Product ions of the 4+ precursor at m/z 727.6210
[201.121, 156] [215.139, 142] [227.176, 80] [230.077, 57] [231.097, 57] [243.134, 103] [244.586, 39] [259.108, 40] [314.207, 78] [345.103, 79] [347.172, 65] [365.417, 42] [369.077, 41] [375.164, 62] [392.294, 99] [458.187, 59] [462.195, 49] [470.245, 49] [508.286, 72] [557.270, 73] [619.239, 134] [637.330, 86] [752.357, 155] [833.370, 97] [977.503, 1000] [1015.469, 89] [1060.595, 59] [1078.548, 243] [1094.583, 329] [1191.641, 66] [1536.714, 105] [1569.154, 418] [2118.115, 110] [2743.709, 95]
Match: LEESPGGYLSILLNDDLTPKDEAYVR
Chance of being right: 90%
Calculated monoisotopic mass: 2906.4549 Da | Error: -0.0 ppm | Bond coverage: 8 of 25 | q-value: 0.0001 | Stretches of unproven order: L1-E2, E3-Y8, L9-D16, P19-K20, A23-R26
Fragment assignments:
[201.121, 156][int LS] [215.139, 142][a2] [227.176, 80][int IL] [230.077, 57][int ND] [231.097, 57][none] [243.134, 103][b2] [244.586, 39][none] [259.108, 40][none] [314.207, 78][int LSI] [345.103, 79][int NDD] [347.172, 65][none] [365.417, 42][none] [369.077, 41][none] [375.164, 62][int PGGY] [392.294, 99][none] [458.187, 59][int LNDD] [462.195, 49][none] [470.245, 49][none] [508.286, 72][y4] [557.270, 73][none] [619.239, 134][none] [637.330, 86][y5] [752.357, 155][y6] [833.370, 97][b8] [977.503, 1000][y8] [1015.469, 89][b10-H2O] [1060.595, 59][none] [1078.548, 243][y9] [1094.583, 329][none] [1191.641, 66][y10] [1536.714, 105][none] [1569.154, 418][none] [2118.115, 110][none] [2743.709, 95][none]

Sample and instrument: The sample is from Schistosoma mansoni. Sample details: material: esophageal fragment; time: adult, 45 days after mouse infection. Digestion protease: trypsin.